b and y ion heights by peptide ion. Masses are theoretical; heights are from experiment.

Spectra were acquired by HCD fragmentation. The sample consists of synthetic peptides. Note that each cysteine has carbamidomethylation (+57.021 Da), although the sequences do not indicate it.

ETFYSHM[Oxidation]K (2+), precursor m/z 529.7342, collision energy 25
147.113=2054 [y1] 231.098=4111 [b2] 294.148=3118 [y2] 341.155=1042 [y5++] 378.166=2091 [b3]
414.689=7466 [y6++] 431.207=1787 [y3] 465.213=4675 [y7++] 518.239=9727 [y4] 681.302=8574 [y5]
828.371=10000 [y6]

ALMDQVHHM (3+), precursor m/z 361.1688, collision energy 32
150.058=1420 [y1] 185.128=1077 [b2] 287.117=10000 [y2] 383.669=479 [y6++] 424.176=5420 [y3]
449.189=503 [y7++] 523.245=1355 [y4] 651.303=586 [y5] 766.330=2382 [y6] 897.371=363 [y7]

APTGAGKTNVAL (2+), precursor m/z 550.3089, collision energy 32
132.102=3921 [y1] 169.097=7817 [b2] 203.139=6611 [y2] 270.145=3215 [b3] 302.207=283 [y3]
327.166=2625 [b4] 398.203=2585 [b5] 449.243=6484 [b10++] 455.225=807 [b6] 466.264=129 [y10++]
484.762=2625 [b11++] 514.790=9497 [y11++] 517.298=385 [y5] 583.320=1240 [b7] 645.393=617 [y6]
684.367=953 [b8] 702.414=4150 [y7] 773.452=2419 [y8] 798.410=3259 [b9] 830.473=7925 [y9]
897.479=5371 [b10] 931.521=10000 [y10] 968.516=1504 [b11] 1028.573=672 [y11]

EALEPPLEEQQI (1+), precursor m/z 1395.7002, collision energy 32
201.087=175 [b2] 260.160=77 [y2] 314.171=117 [b3] 388.219=96 [y3] 443.214=88 [b4]
540.266=127 [b5] 637.319=182 [b6] 646.304=47 [y5] 750.403=388 [b7] 759.388=61 [y6]
856.441=575 [y7] 879.446=731 [b8] 953.494=10000 [y8] 1008.488=300 [b9] 1136.547=150 [b10]
1264.606=76 [b11]

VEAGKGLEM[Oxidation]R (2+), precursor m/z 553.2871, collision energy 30
175.119=476 [y1] 229.118=4707 [b2] 300.155=1063 [b3] 322.154=1476 [y2] 357.177=656 [b4]
375.202=726 [y6++] 403.713=1483 [y7++] 439.232=10000 [y8++] 451.197=606 [y3] 485.272=669 [b5]
503.753=4167 [y9++] 542.293=287 [b6] 564.281=588 [y4] 621.302=5537 [y5] 655.377=219 [b7]
749.397=895 [y6] 784.420=895 [b8] 806.419=2244 [y7] 877.456=3845 [y8] 931.455=77 [b9]
1006.499=333 [y9]

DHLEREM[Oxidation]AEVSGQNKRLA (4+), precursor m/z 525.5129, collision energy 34
127.050=111 [b2++] 203.139=418 [y2] 244.171=167 [y4++] 253.093=10000 [b2] 301.193=922 [y5++]
326.164=110 [b5++] 359.240=1516 [y3] 365.222=230 [y6++] 366.177=1117 [b3] 376.498=145 [b9+++]
390.685=301 [b6++] 393.733=1044 [y7++] 437.249=1400 [y8++] 464.203=735 [b7++] 486.783=1362 [y9++]
487.335=1885 [y4] 495.220=345 [b4] 499.722=1317 [b8++] 500.225=647 [b13+++] 535.611=469 [y14+++]
551.304=609 [y10++] 564.243=4717 [b9++] 578.625=2271 [y15+++] 586.823=1006 [y11++] 601.378=4392 [y5]
613.777=1234 [b10++] 616.320=5898 [y16+++] 657.293=1009 [b11++] 660.340=224 [y12++] 685.804=316 [b12++]
729.437=601 [y6] 786.458=1281 [y7] 873.490=1663 [y8] 972.559=381 [y9] 1127.479=211 [b9]